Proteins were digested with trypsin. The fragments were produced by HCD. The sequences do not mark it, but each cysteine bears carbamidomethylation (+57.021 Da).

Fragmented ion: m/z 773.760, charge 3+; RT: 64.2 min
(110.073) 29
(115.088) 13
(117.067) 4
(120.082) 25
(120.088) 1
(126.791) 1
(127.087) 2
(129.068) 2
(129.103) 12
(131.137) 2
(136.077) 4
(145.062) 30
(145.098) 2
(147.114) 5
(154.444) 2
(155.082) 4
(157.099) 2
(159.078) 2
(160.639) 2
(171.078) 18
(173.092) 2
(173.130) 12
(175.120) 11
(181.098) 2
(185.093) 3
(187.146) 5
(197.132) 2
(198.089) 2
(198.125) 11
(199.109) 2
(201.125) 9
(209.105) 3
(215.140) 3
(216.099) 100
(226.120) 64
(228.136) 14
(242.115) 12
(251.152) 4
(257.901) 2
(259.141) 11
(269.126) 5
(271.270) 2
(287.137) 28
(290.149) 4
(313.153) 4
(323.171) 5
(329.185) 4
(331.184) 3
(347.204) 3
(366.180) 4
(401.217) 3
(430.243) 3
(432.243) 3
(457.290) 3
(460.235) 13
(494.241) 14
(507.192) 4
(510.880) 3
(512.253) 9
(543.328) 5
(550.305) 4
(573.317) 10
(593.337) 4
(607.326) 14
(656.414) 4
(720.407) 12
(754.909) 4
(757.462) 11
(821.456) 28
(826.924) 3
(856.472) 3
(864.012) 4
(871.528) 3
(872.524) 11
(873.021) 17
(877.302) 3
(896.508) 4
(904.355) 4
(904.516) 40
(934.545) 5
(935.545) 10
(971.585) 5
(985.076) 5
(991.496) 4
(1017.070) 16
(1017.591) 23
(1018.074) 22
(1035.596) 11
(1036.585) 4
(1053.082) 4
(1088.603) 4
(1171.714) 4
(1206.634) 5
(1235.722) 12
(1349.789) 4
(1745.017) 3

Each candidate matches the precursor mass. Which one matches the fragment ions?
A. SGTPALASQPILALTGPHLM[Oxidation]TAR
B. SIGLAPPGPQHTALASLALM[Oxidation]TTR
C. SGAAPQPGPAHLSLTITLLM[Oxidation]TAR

It is C, SGAAPQPGPAHLSLTITLLM[Oxidation]TAR.

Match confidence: 99%
Ion assignments:
  110.073 imm. H
  117.067 a2
  127.087 int(PG-CO)
  129.068 int(GA)
  145.062 b2
  145.098 int(TA-CO)
  155.082 int(PG)
  173.092 int(TA)
  173.130 int(LS-CO)
  175.120 y1
  187.146 int(LT-CO)
  197.132 int(LT-H2O)
  198.089 b3-H2O
  198.125 int(PQ-CO)
  201.125 int(LS)
  209.105 int(AH)
  215.140 int(LT)
  216.099 b3
  226.120 int(PQ)
  251.152 int(HL)
  259.141 a4
  269.126 b4-H2O
  287.137 b4
  347.204 y3
  366.180 b5-H2O
  430.243 y4-CH4SO
  460.235 int(PGPAH)
  494.241 y4
  512.253 b6
  543.328 y5-CH4SO
  573.317 int(PGPAHL)
  607.326 y5
  656.414 y6-CH4SO
  720.407 y6
  757.462 y7-CH4SO
  821.456 y7
  904.516 y17++
  934.545 y8
  985.076 y19-CH4SO++
  1017.070 y19++
  1017.591 y9-H2O
  1035.596 y9
  1171.714 y11-CH4SO
  1235.722 y11